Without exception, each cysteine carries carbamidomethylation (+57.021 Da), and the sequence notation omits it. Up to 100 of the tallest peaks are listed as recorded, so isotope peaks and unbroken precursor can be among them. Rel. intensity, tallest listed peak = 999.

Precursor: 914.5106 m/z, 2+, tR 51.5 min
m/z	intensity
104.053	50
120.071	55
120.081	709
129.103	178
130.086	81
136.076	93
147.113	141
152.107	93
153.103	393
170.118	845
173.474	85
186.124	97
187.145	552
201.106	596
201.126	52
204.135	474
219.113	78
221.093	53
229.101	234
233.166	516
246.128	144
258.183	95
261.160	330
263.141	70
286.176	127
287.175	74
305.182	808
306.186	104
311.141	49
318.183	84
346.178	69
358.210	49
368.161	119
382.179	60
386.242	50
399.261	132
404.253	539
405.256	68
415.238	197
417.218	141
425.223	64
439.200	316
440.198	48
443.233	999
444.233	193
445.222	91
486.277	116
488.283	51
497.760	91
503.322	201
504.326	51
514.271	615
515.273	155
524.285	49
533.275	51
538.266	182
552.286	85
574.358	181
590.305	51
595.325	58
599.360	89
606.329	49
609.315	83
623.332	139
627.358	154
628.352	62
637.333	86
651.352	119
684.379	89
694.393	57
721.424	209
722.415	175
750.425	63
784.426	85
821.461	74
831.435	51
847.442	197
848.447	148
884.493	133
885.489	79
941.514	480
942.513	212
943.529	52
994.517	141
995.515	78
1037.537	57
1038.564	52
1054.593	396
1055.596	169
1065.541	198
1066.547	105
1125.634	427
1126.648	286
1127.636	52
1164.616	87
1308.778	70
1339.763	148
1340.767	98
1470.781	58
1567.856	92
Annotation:
147.113  y1 +K
204.135  y2 +G
305.182  y3 +T
404.253  y4 +V
503.322  y5 +V
574.358  y6 +A
721.424  y7 +F
884.493  y8 +Y
941.514  y9 +G
1054.593  y10 +L
1125.634  y11 +A
1339.763  y12 +K[hydroxyisobutyryl]
1470.781  y13 +M
1567.856  y14 +P
784.426  y14(2+)
261.160  b2 +LF
358.210  b3 +P
129.103  y1-H2O
130.086  y1-NH3
186.124  y2-H2O
287.175  y3-H2O
386.242  y4-H2O
233.166  a2
318.183  int. FAV
368.161  int. GYF
382.179  int. YFA
399.261  int. K[hydroxyisobutyryl]AL
417.218  int. MK[hydroxyisobutyryl]A
439.200  int. GYFA
443.233  int. PMK[hydroxyisobutyryl]
514.271  int. PMK[hydroxyisobutyryl]A
590.305  int. FPMK[hydroxyisobutyryl]
627.358  int. PMK[hydroxyisobutyryl]AL
684.379  int. PMK[hydroxyisobutyryl]ALG
104.053  M immonium
120.081  F immonium
136.076  Y immonium
306.186  y3 13C
405.256  y4 13C
444.233  int. PMK[hydroxyisobutyryl] 13C
504.326  y5 13C
515.273  int. PMK[hydroxyisobutyryl]A 13C
885.489  y8 13C
942.513  y9 13C
1055.596  y10 13C
1340.767  y12 13C
What it could be:
  LFPMK[hydroxyisobutyryl]ALGYFAVVTGK | 0.90
Modifications: hydroxyisobutyrylation on K5
Molecular formula: C89H138N18O21S
Calculated mass: 1827.0005 Da
Mass error: +3.4 ppm
Matched intensity: 59%
Bonds covered: 14 of 15
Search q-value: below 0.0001
Measured neutral mass: 1827.007 Da
Residues whose order the peaks leave open: L1-F2

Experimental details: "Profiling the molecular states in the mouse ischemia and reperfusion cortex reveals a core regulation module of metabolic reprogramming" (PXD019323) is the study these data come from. Organism of origin: Mus musculus. The proteins had been digested by trypsin. Which instrument and fragmentation? Q Exactive Plus and HCD.